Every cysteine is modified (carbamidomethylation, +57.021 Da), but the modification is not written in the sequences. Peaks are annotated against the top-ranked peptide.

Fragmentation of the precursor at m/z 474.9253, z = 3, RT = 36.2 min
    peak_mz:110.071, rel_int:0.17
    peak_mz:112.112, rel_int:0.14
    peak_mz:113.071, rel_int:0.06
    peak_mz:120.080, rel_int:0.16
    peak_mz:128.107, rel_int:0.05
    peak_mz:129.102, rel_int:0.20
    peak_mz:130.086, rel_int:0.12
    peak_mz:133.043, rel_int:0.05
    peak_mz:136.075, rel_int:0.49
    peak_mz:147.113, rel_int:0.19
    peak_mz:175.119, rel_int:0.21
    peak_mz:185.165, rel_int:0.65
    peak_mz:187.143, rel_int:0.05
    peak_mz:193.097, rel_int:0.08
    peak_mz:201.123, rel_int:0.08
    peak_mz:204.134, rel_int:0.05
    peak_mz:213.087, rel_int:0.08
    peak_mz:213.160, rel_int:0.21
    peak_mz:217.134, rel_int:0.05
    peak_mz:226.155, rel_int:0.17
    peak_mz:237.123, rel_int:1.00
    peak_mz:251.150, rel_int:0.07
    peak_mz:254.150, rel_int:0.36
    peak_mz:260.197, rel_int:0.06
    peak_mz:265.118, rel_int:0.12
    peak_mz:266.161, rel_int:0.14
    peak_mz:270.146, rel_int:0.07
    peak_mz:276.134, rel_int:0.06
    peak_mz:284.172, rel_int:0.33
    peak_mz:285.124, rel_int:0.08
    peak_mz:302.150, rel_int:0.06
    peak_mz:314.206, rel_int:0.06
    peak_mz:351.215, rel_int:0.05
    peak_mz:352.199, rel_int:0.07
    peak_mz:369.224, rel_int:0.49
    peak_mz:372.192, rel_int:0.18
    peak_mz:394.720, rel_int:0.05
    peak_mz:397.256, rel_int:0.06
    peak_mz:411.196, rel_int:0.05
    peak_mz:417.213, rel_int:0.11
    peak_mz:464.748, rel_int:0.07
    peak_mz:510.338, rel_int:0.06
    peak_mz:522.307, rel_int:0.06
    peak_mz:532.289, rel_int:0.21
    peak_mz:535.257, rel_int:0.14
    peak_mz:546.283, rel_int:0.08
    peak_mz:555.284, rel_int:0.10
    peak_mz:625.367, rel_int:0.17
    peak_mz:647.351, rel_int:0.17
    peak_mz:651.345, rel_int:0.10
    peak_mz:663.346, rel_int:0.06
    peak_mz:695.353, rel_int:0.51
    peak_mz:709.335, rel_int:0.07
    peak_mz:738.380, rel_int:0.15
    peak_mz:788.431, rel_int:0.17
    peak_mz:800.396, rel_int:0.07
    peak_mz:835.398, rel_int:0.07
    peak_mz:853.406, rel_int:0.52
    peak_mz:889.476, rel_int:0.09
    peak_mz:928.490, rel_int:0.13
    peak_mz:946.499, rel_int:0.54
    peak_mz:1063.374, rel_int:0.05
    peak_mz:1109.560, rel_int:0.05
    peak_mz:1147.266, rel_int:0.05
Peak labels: 185.165: a2+, 946.499: y8+, 136.075: imm. Y, 284.172: y2+, 213.160: b2+, 129.102: y1-H2O+, 147.113: y1+, 625.367: y5+, 788.431: y6+, 110.071: imm. H, 266.161: y2-H2O+, 928.490: y8-H2O+, 130.086: y1-NH3+, 555.284: y9++, 889.476: y7+, 546.283: y9-H2O++, 464.748: y8-H2O++, 314.206: b3+, 510.338: y4+, 397.256: y3+, 1109.560: y9+, 394.720: y6++
Peptide: VITYGTYDLLHK - very strong
PTMs: none
Formula: C67H103N15O19
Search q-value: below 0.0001
Neutral mass: 1421.754 Da
Order taken from the database: V1-I2

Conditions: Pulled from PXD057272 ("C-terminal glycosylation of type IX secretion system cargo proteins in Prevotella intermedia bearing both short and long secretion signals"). The sample was prepared from Prevotella intermedia ATCC 25611 = DSM 20706. Sample details: strain: ATCC 25611; medium: brain-heart infusion and tryptic soy broth with hemin, vitamin K and cysteine; time: 24 h growth. Digestion protease: trypsin. Tandem mass spectra were obtained on Orbitrap Fusion Lumos.